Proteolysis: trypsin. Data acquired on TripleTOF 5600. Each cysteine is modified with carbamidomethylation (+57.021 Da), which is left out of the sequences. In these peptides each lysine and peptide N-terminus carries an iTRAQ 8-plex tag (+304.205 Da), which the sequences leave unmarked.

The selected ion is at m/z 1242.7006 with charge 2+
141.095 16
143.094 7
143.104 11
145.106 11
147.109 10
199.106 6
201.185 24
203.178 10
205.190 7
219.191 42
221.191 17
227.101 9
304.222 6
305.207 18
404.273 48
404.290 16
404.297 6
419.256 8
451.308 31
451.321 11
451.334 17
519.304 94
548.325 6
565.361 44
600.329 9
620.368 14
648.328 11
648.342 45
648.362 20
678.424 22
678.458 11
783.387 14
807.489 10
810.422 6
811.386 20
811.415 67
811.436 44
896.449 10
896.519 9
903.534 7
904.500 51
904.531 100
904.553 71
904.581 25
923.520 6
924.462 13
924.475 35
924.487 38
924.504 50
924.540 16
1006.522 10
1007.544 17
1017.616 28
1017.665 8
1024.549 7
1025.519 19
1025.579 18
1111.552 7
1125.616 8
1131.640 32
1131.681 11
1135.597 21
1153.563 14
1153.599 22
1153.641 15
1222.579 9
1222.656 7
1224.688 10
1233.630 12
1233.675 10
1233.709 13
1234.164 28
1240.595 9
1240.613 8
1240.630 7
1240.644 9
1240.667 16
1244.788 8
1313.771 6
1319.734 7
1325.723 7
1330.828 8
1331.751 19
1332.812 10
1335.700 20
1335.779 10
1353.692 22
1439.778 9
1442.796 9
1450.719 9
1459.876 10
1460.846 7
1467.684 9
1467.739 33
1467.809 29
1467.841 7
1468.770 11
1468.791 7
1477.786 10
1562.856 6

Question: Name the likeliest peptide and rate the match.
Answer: VDEYITQSLNLPEINK (0.99)

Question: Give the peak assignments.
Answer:
* 404.273 = b1
* 451.321 = y1
* 519.304 = b2
* 548.325 = y2-NH3
* 565.361 = y2
* 620.368 = a3
* 648.342 = b3
* 678.458 = y3
* 807.489 = y4
* 811.415 = b4
* 904.531 = y5
* 924.504 = b5
* 1007.544 = b6-H2O
* 1017.616 = y6
* 1131.681 = y7
* 1135.597 = b7-H2O
* 1153.599 = b7
* 1233.675 = precursor-H2O^2+
* 1234.164 = precursor-NH3^2+
* 1240.630 = b8
* 1313.771 = y9-H2O
* 1335.700 = b9-H2O
* 1442.796 = y10-NH3
* 1450.719 = b10-NH3
* 1467.739 = b10
* 1562.856 = b11-H2O

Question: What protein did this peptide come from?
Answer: S-(hydroxymethyl)glutathione dehydrogenase (Ahy_B02g058895, A0A445AFM7), residues 345 to 360.

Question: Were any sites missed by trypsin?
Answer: Zero.